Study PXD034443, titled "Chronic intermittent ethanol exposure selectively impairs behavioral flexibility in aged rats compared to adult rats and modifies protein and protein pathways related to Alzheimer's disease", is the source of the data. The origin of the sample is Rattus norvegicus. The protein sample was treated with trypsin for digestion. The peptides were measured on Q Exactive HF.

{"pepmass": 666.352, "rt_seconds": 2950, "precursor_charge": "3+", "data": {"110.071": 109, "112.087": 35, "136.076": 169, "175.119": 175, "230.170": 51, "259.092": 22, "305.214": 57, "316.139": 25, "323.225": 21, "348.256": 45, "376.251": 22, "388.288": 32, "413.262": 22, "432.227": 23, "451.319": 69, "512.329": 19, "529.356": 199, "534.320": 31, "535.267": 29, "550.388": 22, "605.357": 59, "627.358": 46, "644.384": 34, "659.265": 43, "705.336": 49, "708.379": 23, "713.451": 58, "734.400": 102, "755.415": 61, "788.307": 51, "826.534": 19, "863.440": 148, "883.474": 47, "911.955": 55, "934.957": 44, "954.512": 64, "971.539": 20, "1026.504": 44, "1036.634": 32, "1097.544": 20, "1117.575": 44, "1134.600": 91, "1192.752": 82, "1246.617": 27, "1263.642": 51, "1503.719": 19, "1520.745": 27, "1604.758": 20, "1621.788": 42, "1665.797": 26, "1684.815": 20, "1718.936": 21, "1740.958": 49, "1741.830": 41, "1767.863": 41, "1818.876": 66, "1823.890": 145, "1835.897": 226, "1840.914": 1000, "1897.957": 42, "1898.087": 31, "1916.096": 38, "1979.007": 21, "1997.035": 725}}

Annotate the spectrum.
immonium R-NH3 112.087
immonium Y 136.076
y1+ 175.119
whole tag 305.214
a1+ 348.256
b1+ 376.251
y3-NH3+ 413.262
y4-NH3+ 512.329
y4+ 529.356
b3+ 534.320
b4+ 605.357
y5-NH3+ 627.358
y5+ 644.384
b5+ 734.400
y6-NH3+ 755.415
b6+ 863.440
y7-NH3+ 883.474
y8-NH3+ 954.512
y8+ 971.539
b7+ 1026.504
b8+ 1097.544
y9-NH3+ 1117.575
y9+ 1134.600
y10-NH3+ 1246.617
y10+ 1263.642
y13-NH3+ 1503.719
y13+ 1520.745
y14-NH3+ 1604.758
y14+ 1621.788
prec+ 1997.035

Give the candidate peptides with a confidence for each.
[TMTpro]-ATGAEEYAQQDVVRR
Match confidence: confident, 99%

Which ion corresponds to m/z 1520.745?
The peak at m/z 1520.745 belongs to y13+, i.e. the last 13 residues (GAEEYAQQDVVRR), charge 1+.